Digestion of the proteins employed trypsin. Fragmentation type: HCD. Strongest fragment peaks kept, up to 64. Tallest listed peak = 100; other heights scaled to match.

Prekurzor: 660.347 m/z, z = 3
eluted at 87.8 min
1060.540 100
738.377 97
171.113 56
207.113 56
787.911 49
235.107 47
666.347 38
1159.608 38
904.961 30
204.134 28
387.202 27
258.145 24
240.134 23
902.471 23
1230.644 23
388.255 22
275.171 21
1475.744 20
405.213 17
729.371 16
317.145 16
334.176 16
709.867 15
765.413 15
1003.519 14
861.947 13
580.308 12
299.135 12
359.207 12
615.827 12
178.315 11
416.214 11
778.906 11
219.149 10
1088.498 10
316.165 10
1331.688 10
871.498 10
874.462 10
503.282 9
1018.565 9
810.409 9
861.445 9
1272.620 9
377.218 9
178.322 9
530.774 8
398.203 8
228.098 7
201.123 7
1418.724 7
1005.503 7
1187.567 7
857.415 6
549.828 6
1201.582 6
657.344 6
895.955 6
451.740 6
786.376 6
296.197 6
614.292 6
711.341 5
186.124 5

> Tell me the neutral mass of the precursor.
Applying (m/z − 1.00728) × 3 yields 1978.019 Da.

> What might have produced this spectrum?
AVSFVGSTAVGTHVYDLAGK
Reliability: very high
Next best: none

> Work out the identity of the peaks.
y10 at 1060.540; y15^2 at 738.377; b2 at 171.113; int. SF-CO at 207.113; y16^2 at 787.911; int. SF at 235.107; y6 at 666.347; y11 at 1159.608; y18^2 at 904.961; y2 at 204.134; b4-H2O at 387.202; b3 at 258.145; b3-H2O at 240.134; y8 at 902.471; y12 at 1230.644; y4 at 388.255; y3 at 275.171; y15 at 1475.744; b4 at 405.213; y15-H2O^2 at 729.371; int. GSTA at 317.145; int. VSF at 334.176; y14^2 at 709.867; y7 at 765.413; y9 at 1003.519; y17^2 isotope at 861.947; y11^2 at 580.308; y12^2 at 615.827; y16-H2O^2 at 778.906; int. VSF-H2O at 316.165; y13 at 1331.688; y5 at 503.282; y17^2 at 861.445; a4 at 377.218; y10^2 at 530.774; y14 at 1418.724; b14^2 at 657.344; y18-H2O^2 at 895.955; y8^2 at 451.740; y2-H2O at 186.124

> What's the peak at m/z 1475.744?
What appears at m/z 1475.744 is y15, namely the last 15 residues (GSTAVGTHVYDLAGK), charge 1+.